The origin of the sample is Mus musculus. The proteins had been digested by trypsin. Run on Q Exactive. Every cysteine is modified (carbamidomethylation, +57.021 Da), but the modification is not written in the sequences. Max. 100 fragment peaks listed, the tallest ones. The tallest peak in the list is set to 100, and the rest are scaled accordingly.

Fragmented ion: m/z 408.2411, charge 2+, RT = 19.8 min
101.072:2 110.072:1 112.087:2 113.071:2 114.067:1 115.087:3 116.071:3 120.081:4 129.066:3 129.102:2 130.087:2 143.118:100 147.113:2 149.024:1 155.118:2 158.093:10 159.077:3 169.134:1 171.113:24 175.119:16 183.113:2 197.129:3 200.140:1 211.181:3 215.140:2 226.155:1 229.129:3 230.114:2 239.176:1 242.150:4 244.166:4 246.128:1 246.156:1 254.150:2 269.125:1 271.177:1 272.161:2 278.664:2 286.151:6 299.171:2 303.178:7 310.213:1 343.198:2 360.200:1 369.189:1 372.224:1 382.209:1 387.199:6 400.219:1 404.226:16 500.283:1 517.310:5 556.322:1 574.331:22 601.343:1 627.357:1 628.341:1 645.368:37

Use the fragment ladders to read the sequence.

At charge 2+, a precursor m/z of 408.2411 gives a neutral mass of 814.468 Da.

y-ion ladder, read starting at the C-terminus, from H2O plus a proton (19.018):
y1 175.119: +156.101 = R
y2 246.156: +71.037 = A
y3 303.178: +57.022 = G
y4 404.226: +101.048 = T
y5 517.310: +113.084 = L/I
y6 574.331: +57.021 = G
y7 645.368: +71.037 = A
The whole peptide (MH+) lies 170.11 above the last y ion, matching a mass that would fit A + V, or G + L/I

Beginning at a proton (1.007), read the b ions from the N-terminus:
b2 171.113: +170.106 = a mass that would fit A + V, or G + L/I
b3 242.150: +71.037 = A
b4 299.171: +57.021 = G

Putting the steps together: [170.106]AGLTGAR. This is not a full sequence. L stands for leucine or isoleucine, which have the same mass.

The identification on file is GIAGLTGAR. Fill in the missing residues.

- GI: calculated 170.106, observed 170.106
Its calculated mass is 814.466 Da, and the precursor gives 814.468.

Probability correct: 99%
Peak annotations: y1 (175.119); y2 (246.156); y3 (303.178); y4 (404.226); y5 (517.310); y6 (574.331); y7 (645.368); b2 (171.113); b3 (242.150); b4 (299.171); y1-NH3 (158.093); y2-NH3 (229.129); y3-NH3 (286.151); y4-NH3 (387.199); y5-NH3 (500.283); y6-H2O (556.322); y6-H2O++ (278.664); y7-H2O (627.357); y7-NH3 (628.341); a2 (143.118); a4 (271.177); int AG-CO (101.072); int AG (129.066); int TG (159.077); int LT-H2O (197.129); int LT (215.140); int TGA (230.114); int GLT-H2O (254.150); int GLT (272.161); int AGLT (343.198); R-NH3 immonium (112.087)